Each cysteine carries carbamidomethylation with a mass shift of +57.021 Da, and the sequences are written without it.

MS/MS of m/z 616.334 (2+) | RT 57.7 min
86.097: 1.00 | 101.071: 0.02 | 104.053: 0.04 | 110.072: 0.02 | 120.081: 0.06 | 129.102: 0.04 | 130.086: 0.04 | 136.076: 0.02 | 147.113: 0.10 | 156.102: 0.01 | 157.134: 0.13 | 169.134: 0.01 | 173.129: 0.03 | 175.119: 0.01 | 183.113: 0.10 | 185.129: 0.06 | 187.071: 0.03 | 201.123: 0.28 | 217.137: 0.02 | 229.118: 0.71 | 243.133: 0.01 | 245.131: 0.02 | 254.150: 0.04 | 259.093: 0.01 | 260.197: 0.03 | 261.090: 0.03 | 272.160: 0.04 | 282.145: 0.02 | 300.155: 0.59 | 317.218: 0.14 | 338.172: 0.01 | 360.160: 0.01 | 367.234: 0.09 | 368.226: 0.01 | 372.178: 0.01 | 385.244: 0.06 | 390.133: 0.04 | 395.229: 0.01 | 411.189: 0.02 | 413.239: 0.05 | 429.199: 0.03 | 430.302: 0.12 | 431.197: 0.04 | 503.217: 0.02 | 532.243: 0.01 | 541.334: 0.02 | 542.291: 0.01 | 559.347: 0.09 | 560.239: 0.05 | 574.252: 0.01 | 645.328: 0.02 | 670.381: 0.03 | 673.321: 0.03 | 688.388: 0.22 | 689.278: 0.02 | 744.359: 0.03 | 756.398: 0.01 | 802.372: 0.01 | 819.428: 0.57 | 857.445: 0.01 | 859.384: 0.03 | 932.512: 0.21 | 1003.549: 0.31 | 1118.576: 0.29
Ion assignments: L/I immonium = 86.097, M immonium = 104.053, y1-18 = 129.102, y1-17 = 130.086, y1 = 147.113, int AL-28 = 157.134, int AL = 185.129, int DA = 187.071, a2 = 201.123, int LM-28 = 217.137, b2 = 229.118, int EL = 243.133, int LM = 245.131, int EE = 259.093, y2 = 260.197, int ME = 261.090, a3 = 272.160, b3-18 = 282.145, b3 = 300.155, y3 = 317.218, int EEL = 372.178, a4 = 385.244, int MEE = 390.133, b4-18 = 395.229, b4 = 413.239, int EELG = 429.199, y4 = 430.302, int DALM = 431.197, int LMEE = 503.217, y5-18 = 541.334, y5 = 559.347, a6 = 645.328, y6-18 = 670.381, b6 = 673.321, y6 = 688.388, b7 = 802.372, y7 = 819.428, y8 = 932.512, y9 = 1003.549, y10 = 1118.576
Best candidate: IDALMEELGIK - 99%
Molecular formula: C54H94N12O18S; Share of listed intensity explained: 90%; From protein: Der GTPase-activating protein YihI (yihI, Q7N9T4); Organism: Photorhabdus laumondii; Neutral mass: 1230.653 Da; Residues the ladder does not order: none

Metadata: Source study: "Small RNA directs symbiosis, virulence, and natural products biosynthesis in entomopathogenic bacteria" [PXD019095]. The sample analysed here came from Photorhabdus laumondii. Cleaved with trypsin. Run on Q Exactive.